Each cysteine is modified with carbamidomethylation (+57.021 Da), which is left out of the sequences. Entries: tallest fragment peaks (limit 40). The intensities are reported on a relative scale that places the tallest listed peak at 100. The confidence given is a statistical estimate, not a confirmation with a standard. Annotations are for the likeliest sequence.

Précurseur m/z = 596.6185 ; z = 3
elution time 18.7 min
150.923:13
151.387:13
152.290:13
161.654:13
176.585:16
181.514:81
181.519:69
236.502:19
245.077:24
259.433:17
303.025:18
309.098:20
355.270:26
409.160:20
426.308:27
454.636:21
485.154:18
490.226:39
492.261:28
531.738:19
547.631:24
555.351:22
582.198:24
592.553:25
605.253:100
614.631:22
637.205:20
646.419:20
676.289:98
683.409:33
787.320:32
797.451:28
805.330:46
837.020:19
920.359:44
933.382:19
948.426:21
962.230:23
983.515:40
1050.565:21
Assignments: y_4 at 490.226; y_5 +D at 605.253; y_6 +A at 676.289; y_7 +E at 805.330; y_8 +D at 920.359; b_3 +KLL at 355.270; b_4 +A at 426.308; b_5 +E at 555.351; b_7 +GA at 683.409; b_8 +N at 797.451; b_10 +AD at 983.515; b_10^2+ at 492.261; y_7-H2O at 787.320; int(DE) at 245.077
Call: KLLAEGANADEADEEGR (prob. 99%)
Precursor error: +0.2 ppm
Explained intensity: 49%
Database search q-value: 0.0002
Protein's organism: Chlamydomonas reinhardtii
Residues whose order the peaks leave open: K1-L3, G6-A7, E14-R17

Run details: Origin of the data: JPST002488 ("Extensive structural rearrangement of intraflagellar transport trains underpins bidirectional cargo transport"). The sample was obtained from Chlamydomonas reinhardtii. Recorded for this sample: strain: CC-4422 (dhc1b-3, mt+); genotype: dhc1b-3 temperature-sensitive dynein-2 heavy chain mutant; material: cilia; treatment: 34 °C for 10 hours, in situ DSSO cross-linking; medium: Tris-acetate-phosphate (TAP); extract: DSSO cross-linked peptides, size exclusion chromatography fraction; fraction: SEC C4. Proteins were proteolysed with trypsin. Recorded on Orbitrap Eclipse.